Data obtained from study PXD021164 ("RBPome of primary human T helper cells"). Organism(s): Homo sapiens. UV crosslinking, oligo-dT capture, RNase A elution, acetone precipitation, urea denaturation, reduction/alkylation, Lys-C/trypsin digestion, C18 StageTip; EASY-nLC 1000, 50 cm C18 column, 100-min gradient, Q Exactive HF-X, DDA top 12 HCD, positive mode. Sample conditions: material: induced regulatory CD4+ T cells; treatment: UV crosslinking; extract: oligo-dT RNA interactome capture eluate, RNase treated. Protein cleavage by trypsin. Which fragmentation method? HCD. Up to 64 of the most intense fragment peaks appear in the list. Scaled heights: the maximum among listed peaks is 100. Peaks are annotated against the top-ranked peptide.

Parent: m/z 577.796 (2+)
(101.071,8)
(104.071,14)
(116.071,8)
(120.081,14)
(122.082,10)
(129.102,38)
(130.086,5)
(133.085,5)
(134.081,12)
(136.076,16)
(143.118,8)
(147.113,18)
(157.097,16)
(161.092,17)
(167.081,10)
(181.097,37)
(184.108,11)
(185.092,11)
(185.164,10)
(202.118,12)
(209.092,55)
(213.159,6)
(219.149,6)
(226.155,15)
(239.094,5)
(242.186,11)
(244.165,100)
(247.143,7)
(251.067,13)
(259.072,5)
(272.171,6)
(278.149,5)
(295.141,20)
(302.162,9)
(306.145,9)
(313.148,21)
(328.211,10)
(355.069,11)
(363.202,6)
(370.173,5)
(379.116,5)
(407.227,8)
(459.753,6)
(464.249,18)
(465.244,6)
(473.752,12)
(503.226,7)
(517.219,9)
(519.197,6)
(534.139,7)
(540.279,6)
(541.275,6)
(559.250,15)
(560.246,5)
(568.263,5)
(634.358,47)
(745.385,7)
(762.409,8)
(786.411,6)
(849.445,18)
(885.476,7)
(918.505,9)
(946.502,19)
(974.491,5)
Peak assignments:
147.113	y1 +K
244.165	y2 +P
407.227	y3 +Y
464.249	y4 +G
634.358	y6 +GL
762.409	y7 +Q
849.445	y8 +S
946.502	y9 +P
473.752	y9^2
209.092	b2 +(-17.03)-QP
306.145	b3 +P
129.102	y1-H2O
130.086	y1-NH3
226.155	y2-H2O
745.385	y7-NH3
465.244	y9-NH3^2
503.226	b5-H2O
560.246	b6-H2O
181.097	a2
278.149	a3
157.097	int. PS-CO
167.081	int. PS-H2O
185.092	int. PS
295.141	int. PSQ-H2O
313.148	int. PSQ
370.173	int. PSQG
540.279	int. PSQGLG
101.071	immonium Q
136.076	immonium Y
Best hit: (-17.03)-QPPSQGLGYPK
Probability correct: 99%
Calculated monoisotopic mass: 1153.5768 Da
Share of listed intensity explained: 65%
Cleavages seen: 8 of 10
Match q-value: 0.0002
Taxon: Homo sapiens
Precursor neutral mass: 1153.577 Da